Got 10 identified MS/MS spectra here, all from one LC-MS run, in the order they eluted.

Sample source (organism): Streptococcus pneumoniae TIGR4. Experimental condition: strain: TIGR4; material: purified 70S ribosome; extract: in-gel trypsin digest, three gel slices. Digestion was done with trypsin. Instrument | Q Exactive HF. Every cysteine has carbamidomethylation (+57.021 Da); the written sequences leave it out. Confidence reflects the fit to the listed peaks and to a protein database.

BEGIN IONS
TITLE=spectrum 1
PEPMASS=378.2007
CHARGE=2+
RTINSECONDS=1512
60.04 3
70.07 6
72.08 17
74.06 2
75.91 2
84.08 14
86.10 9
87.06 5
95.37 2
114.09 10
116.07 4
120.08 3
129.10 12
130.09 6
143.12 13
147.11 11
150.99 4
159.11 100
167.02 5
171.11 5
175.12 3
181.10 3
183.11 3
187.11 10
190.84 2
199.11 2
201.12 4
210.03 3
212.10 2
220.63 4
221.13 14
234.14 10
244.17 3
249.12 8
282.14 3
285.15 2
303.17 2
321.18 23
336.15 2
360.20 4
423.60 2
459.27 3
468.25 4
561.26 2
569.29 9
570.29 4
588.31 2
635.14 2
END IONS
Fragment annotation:
y1 +K: 147.11
y2 +S: 234.14
y3 +S: 321.18
y4 +F: 468.25
y5 +T: 569.29
y5^2: 285.15
b2 +SV: 187.11
y1-H2O: 129.10
y1-NH3: 130.09
y3-H2O: 303.17
a1: 60.04
a2: 159.11
int. VT-H2O: 183.11
int. VT: 201.12
int. TF-CO: 221.13
int. TF: 249.12
imm V: 72.08
imm T: 74.06
imm F: 120.08
Shortlist:
- SVTFSSK 0.99

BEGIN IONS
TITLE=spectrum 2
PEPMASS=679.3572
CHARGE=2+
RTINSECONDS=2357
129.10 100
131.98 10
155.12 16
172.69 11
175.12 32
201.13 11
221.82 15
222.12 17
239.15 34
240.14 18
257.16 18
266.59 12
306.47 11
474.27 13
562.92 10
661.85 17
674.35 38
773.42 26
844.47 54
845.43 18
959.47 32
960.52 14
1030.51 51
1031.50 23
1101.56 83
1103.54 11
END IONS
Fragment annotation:
y1 +R: 175.12
y4 +EAV: 474.27
y6 +AE: 674.35
y7 +V: 773.42
y8 +A: 844.47
y9 +D: 959.47
y10 +A: 1030.51
y11 +A: 1101.56
b2 +KQ: 257.16
b2-H2O: 239.15
b2-NH3: 240.14
Shortlist:
- KQAADAVAEEAVR 0.99

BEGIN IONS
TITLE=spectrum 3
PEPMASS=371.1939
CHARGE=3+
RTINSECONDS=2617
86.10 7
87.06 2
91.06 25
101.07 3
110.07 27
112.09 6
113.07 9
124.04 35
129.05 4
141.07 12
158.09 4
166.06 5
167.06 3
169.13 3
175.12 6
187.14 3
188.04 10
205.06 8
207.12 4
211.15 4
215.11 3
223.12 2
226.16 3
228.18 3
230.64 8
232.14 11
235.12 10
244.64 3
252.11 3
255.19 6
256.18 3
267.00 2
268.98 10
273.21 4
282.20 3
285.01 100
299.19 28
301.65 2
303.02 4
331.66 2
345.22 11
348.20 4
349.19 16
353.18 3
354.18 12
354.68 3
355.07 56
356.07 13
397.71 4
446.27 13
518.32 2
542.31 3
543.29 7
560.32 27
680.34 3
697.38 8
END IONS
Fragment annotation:
y1 +R: 175.12
y2 +G: 232.14
y3 +L: 345.22
y4 +T: 446.27
y5 +N: 560.32
y6 +H: 697.38
y6^2: 349.19
y7^2 +P: 397.71
b2 +GM(ox): 205.06
y1-NH3: 158.09
y2-NH3: 215.11
y5-NH3: 543.29
y6-NH3: 680.34
b2-CH4SO: 141.07
imm L/I: 86.10
imm N: 87.06
imm H: 110.07
imm R-NH3: 112.09
Shortlist:
- GM(ox)LPHNTLGR 0.99

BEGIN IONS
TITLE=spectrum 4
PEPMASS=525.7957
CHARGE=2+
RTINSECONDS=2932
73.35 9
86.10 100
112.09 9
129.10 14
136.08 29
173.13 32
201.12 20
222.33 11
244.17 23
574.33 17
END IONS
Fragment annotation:
y2 +PK: 244.17
y5 +TQT: 574.33
b2 +LS: 201.12
y1-H2O: 129.10
a2: 173.13
imm L/I: 86.10
imm Y: 136.08
Shortlist:
- LSLYTQTPK 0.90

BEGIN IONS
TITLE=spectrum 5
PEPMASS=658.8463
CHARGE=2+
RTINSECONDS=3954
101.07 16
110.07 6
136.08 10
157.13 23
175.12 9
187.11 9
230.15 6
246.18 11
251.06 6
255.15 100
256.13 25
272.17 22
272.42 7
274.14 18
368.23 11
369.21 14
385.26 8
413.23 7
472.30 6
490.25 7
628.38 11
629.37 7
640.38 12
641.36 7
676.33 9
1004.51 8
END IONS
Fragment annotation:
y2 +VK: 246.18
y4 +DE: 490.25
y5 +W: 676.33
y9: 1004.51
b7: 641.36
a2: 157.13
imm Q: 101.07
Shortlist:
- ALQGASIWDEVK 0.90

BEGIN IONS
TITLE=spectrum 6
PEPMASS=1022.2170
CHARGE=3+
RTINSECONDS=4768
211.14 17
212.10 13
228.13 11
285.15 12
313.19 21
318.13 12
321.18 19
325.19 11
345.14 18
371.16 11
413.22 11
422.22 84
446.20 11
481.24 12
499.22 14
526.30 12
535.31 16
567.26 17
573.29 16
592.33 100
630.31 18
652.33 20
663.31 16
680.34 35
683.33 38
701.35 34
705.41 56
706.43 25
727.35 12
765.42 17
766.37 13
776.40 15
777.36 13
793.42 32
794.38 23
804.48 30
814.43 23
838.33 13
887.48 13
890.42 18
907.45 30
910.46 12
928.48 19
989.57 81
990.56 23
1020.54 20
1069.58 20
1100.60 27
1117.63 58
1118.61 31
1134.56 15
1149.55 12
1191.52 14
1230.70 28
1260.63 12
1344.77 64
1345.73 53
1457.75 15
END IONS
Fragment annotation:
y3 +SSK: 321.18
y4 +T: 422.22
y5 +I: 535.31
y6 +G: 592.33
y7 +I: 705.41
y8 +V: 804.48
y10 +GQ: 989.57
y11 +Q: 1117.63
y12 +I: 1230.70
y13 +N: 1344.77
b3 +AIQ: 313.19
b6 +TDT: 630.31
b7 +A: 701.35
b8 +I: 814.43
b9 +N: 928.48
y11-NH3: 1100.60
b7-H2O: 683.33
b9-H2O: 910.46
int. PL: 211.14
int. IN: 228.13
int. TDT: 318.13
Shortlist:
- AIQTDTAINPGNSGGPLINIQGQVIGITSSK 0.99

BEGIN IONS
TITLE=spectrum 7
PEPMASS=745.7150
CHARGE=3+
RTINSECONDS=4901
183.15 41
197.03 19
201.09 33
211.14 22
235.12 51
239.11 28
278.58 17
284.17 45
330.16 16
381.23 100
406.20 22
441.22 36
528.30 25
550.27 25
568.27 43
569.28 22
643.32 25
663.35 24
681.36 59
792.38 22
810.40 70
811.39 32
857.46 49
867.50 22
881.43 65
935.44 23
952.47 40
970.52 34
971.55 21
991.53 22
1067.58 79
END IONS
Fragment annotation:
y2 +HK: 284.17
y3 +P: 381.23
y4 +F: 528.30
y5 +D: 643.32
y7 +LT: 857.46
y8 +L: 970.52
y9 +P: 1067.58
b2 +HT: 239.11
b5 +ITD: 568.27
b6 +L: 681.36
b7 +E: 810.40
b8 +A: 881.43
b8^2: 441.22
b9 +A: 952.47
b5-H2O: 550.27
b6-H2O: 663.35
b7-H2O: 792.38
int. PL-CO: 183.15
int. EA: 201.09
int. PL: 211.14
int. PH: 235.12
Shortlist:
- HTITDLEAAESPLLTDFPHK 0.99

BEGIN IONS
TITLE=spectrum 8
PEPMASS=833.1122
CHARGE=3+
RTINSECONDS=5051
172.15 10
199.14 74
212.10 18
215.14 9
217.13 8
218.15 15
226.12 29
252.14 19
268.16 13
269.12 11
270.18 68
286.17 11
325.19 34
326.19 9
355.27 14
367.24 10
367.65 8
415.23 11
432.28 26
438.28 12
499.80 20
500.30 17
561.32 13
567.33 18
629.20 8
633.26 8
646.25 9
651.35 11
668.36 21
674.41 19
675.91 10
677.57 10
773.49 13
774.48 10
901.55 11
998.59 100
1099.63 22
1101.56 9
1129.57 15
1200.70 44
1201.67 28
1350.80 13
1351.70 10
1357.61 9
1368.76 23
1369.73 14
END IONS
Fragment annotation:
y2 +AK: 218.15
y4 +TL: 432.28
y5 +E: 561.32
y6 +L: 674.41
y8 +QV: 901.55
y9 +P: 998.59
y9^2: 499.80
y10 +T: 1099.63
y11 +T: 1200.70
y13 +PA: 1368.76
b2 +VV: 199.14
b3 +A: 270.18
b11: 1129.57
a11: 1101.56
int. PN: 212.10
int. LT: 215.14
int. PQ: 226.12
int. GPN: 269.12
int. PQV: 325.19
Shortlist:
- VVALTFDDGPNPATTPQVLETLAK 0.90

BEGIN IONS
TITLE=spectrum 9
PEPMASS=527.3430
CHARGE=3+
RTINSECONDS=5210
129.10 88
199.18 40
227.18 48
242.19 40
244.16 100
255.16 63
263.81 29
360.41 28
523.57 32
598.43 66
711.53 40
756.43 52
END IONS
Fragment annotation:
y2 +PK: 244.16
y5 +LIK: 598.43
b2 +KL: 242.19
b7: 756.43
y1-H2O: 129.10
int. IL-CO: 199.18
int. IL: 227.18
Shortlist:
- KLSLANEILLIKPK 0.90

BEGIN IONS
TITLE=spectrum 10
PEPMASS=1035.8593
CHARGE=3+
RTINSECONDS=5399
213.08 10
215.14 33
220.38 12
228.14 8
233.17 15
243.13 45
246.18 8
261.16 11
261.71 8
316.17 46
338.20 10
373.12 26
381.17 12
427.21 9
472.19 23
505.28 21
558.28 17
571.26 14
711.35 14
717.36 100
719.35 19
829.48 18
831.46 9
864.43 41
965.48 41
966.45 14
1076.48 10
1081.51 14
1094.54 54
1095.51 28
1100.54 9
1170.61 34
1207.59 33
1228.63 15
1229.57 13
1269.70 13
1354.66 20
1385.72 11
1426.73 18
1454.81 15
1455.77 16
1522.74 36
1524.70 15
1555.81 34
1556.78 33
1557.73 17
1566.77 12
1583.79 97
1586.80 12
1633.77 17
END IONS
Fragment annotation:
y2 +VK: 246.18
y4 +CV: 505.28
y6 +PD: 717.36
y7 +F: 864.43
y8 +T: 965.48
y10 +LE: 1207.59
y11 +F: 1354.66
y13 +PA: 1522.74
b2 +EL: 243.13
b10: 1170.61
b11 +V: 1269.70
b14 +NAE: 1583.79
y14-H2O: 1633.77
y19-H2O^2: 1081.51
b3-H2O: 338.20
b14-NH3: 1566.77
a2: 215.14
a14: 1555.81
int. PD: 213.08
int. PAF: 316.17
int. PDC: 373.12
Shortlist:
- ELIFGIRPEDVNAEPAFLETFPDCVVK 0.90